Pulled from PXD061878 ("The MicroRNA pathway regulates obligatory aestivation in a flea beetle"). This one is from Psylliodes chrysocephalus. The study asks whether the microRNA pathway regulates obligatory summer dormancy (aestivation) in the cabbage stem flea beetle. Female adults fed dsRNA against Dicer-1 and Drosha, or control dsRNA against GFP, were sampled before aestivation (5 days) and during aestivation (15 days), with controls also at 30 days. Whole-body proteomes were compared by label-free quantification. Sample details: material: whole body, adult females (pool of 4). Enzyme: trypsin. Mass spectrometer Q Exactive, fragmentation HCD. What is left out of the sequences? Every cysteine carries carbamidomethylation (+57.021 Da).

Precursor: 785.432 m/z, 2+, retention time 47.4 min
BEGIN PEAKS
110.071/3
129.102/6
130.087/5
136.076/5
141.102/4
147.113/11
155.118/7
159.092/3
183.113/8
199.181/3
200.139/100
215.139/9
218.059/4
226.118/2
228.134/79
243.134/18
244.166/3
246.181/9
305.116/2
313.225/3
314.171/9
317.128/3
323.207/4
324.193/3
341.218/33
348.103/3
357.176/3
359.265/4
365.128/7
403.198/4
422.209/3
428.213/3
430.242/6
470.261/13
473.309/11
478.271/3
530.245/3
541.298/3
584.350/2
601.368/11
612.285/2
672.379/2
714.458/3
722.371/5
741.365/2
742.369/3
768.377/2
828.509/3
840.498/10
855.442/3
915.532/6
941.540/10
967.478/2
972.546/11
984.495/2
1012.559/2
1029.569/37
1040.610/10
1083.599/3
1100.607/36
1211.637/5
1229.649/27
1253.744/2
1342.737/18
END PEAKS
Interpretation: NILEAGGSNIQNIVK 99%
Modified residues: none
Calculated mass: 1568.8522 Da
Bonds covered: 13 of 14
Protein: Uncharacterized protein (PSYICH_LOCUS15705, A0A9P0D7K9)
Position in protein: 64-78
Protein's organism: Psylliodes chrysocephalus
Measured neutral mass: 1568.849 Da
Order taken from the database: N1-I2
Fragment matches: y1 +K at 147.11; y2 +V at 246.18; y3 +I at 359.27; y4 +N at 473.31; y5 +Q at 601.37; y6 +I at 714.46; y8 +SN at 915.53; y9 +G at 972.55; y10 +G at 1029.57; y11 +A at 1100.61; y12 +E at 1229.65; y13 +L at 1342.74; b2 +NI at 228.13; b3 +L at 341.22; b4 +E at 470.26; b5 +A at 541.30; b8 +GGS at 742.37; y1-H2O at 129.10; y1-NH3 at 130.09; y12-H2O at 1211.64; b3-H2O at 323.21; b3-NH3 at 324.19; a2 at 200.14; a3 at 313.23; LE-CO internal at 215.14; LE internal at 243.13; LEA internal at 314.17